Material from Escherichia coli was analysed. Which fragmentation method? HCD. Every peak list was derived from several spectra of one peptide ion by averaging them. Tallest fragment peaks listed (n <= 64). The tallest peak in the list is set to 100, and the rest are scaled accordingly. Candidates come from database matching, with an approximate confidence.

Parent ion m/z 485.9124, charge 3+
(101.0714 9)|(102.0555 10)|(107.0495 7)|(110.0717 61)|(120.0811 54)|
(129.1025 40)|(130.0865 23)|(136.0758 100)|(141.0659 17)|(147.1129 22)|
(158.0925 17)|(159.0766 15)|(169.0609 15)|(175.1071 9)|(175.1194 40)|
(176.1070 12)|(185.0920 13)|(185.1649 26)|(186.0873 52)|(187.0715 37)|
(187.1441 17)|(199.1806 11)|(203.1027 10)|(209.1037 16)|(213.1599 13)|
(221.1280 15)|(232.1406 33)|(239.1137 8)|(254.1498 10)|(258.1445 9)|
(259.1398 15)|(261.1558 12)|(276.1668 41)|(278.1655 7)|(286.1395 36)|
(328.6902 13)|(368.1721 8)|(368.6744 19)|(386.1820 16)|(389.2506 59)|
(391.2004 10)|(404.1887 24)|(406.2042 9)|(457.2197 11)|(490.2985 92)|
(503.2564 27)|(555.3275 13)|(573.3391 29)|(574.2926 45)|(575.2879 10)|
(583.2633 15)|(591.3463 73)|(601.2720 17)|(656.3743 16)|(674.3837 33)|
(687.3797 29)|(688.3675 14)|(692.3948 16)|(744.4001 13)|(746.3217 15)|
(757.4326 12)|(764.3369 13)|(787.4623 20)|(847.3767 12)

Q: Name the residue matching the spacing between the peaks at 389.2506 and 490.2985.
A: The difference is 101.0479, which corresponds to threonine (T), residue mass 101.0477.

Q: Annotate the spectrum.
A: 175.1194 (y1) | 276.1668 (y2) | 389.2506 (y3) | 490.2985 (y4) | 591.3463 (y5) | 692.3948 (y6) | 386.1820 (b3) | 457.2197 (b4) | 601.2720 (b6) | 764.3369 (b7) | 158.0925 (y1-NH3) | 259.1398 (y2-NH3) | 573.3391 (y5-H2O) | 674.3837 (y6-H2O) | 368.1721 (b3-H2O) | 583.2633 (b6-H2O) | 746.3217 (b7-H2O) | 847.3767 (b8-H2O) | 221.1280 (a2) | 175.1071 (int. TT-CO) | 185.0920 (int. TT-H2O) | 203.1027 (int. TT) | 209.1037 (int. HA) | 239.1137 (int. TH) | 110.0717 (imm H) | 120.0811 (imm F) | 136.0758 (imm Y)

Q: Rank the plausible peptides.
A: FTHAGSYTTTITR
Estimated probability: 99%

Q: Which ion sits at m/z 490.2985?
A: Peak m/z 490.2985 -> y4: the last 4 residues (TITR), charge 1+.

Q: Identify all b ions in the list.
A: b3, b4, b6 and b7.

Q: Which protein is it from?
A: AMP nucleosidase (amn, P0AE12), residues 77 to 89.

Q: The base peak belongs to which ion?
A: The peak at m/z 136.0758 is assigned to imm Y, which represents the immonium ion of tyrosine.